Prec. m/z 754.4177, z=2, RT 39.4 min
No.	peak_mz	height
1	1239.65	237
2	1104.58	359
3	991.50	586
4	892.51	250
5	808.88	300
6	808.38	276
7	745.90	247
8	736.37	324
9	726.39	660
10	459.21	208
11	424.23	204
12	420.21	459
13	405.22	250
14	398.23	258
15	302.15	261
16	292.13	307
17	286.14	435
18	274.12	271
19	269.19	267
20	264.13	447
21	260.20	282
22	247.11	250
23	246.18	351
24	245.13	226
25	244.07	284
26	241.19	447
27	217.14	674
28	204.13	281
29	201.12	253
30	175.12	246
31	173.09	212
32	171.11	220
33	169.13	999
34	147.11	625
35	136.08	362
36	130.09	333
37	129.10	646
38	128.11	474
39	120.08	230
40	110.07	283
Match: (ac)-LLEAFHNQGPVIK
Posterior probability: 0.35
Next best: something unlisted 0.65
Labelled peaks: 110.07 (imm. H), 120.08 (imm. F), 128.11 (a1), 129.10 (y1-H2O), 130.09 (y1-NH3), 147.11 (y1), 241.19 (a2), 260.20 (y2), 269.19 (b2), 398.23 (b3), 745.90 (precursor-NH3++), 892.51 (y8), 1239.65 (y11)

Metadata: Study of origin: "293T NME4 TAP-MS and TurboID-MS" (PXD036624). The sample analysed here came from Homo sapiens. Sample details: strain: HEK293T; material: cells; treatment: bait: NME4. The enzyme used for digestion was trypsin. Spectra were recorded on Q Exactive HF using HCD fragmentation.